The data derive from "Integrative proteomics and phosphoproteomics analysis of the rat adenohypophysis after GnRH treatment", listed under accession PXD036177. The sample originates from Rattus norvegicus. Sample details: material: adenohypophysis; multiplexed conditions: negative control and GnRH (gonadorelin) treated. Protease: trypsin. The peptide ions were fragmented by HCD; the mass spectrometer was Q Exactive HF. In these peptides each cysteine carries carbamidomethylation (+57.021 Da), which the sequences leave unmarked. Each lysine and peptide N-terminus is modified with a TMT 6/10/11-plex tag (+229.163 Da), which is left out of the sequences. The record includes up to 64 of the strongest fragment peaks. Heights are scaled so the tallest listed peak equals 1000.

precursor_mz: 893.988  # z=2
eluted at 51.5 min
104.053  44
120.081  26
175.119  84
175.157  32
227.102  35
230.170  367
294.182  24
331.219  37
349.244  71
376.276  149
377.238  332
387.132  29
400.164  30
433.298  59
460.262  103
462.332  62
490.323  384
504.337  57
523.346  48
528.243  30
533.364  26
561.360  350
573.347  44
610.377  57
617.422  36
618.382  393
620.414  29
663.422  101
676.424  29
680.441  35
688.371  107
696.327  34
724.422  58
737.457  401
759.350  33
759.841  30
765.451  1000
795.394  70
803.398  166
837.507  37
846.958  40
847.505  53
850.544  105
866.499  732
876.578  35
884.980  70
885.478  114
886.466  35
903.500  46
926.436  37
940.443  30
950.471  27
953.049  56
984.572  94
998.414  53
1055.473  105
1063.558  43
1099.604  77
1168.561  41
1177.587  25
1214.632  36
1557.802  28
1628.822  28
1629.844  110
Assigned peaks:
mz,ion
230.170,cleaved tag
803.398,b5
376.276,y1
885.478,precursor-NH3++
688.371,b4
460.262,b2
984.572,y6
1099.604,y7
884.980,precursor-H2O++
724.422,y4
610.377,y3
523.346,y2
573.347,b3
1063.558,b7
837.507,y5
331.219,b1
1214.632,y8
950.471,b6
120.081,Imm-F
Best candidate: TEIDDFLNSFK
Probability: 0.99
Molecular formula: C76[13C]8H129N15[15N]2O25; Explained intensity: 24%; Protein match: Vacuolar protein sorting-associated protein 37A (Vps37a, A6JPV3); Protein positions: 358-368; Order taken from the database: none